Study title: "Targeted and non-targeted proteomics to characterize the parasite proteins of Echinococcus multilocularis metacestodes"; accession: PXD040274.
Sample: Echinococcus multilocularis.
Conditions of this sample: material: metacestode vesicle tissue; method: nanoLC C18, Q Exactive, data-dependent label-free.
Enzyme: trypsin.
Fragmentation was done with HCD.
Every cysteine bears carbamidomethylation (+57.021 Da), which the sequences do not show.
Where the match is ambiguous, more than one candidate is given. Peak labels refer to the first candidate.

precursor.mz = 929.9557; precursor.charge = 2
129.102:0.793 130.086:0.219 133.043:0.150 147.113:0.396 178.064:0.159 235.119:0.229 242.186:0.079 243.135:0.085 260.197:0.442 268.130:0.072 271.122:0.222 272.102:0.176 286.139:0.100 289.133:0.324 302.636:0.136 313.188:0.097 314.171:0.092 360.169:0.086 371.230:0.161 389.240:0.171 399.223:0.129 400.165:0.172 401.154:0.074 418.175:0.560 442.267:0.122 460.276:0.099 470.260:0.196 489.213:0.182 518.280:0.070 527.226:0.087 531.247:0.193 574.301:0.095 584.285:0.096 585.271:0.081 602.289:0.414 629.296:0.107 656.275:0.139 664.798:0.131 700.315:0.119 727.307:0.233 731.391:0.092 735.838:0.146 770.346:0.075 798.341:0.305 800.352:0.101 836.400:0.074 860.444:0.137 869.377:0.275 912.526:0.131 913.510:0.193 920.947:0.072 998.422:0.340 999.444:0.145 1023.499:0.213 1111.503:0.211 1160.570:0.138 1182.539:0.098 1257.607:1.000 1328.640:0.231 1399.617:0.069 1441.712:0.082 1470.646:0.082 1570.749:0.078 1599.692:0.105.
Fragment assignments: y1 (147.113); y2 (260.197); y3 (389.240); y4 (460.276); y7 (731.391); y8 (860.444); y9 (1023.499); y10 (1160.570); y11 (1257.607); y12 (1328.640); y13 (1441.712); y14 (1570.749); b2 (289.133); b3 (418.175); b5 (602.289); b7 (836.400); b11++ (664.798); b12 (1399.617); b12++ (700.315); b13 (1470.646); b13++ (735.838); b14 (1599.692); b14++ (800.352); y1-H2O (129.102); y1-NH3 (130.086); y2-H2O (242.186); y3-H2O (371.230); y4-H2O (442.267); b2-H2O (271.122); b2-NH3 (272.102); b3-H2O (400.165); b3-NH3 (401.154); b5-H2O (584.285); b5-NH3 (585.271); b9-NH3 (1111.503); b11-NH3++ (656.275); a1 (133.043); a5 (574.301); precursor-H2O++ (920.947); internal PH (235.119); internal EL (243.135); internal ELA (314.171); internal PHYE (527.226); internal PHYEEA (727.307)
Call: CKELAPHYEEAAAELK
Conf.: firm
PTMs: only the fixed ones
Share of listed intensity explained: 74%
Precursor neutral mass: 1857.897 Da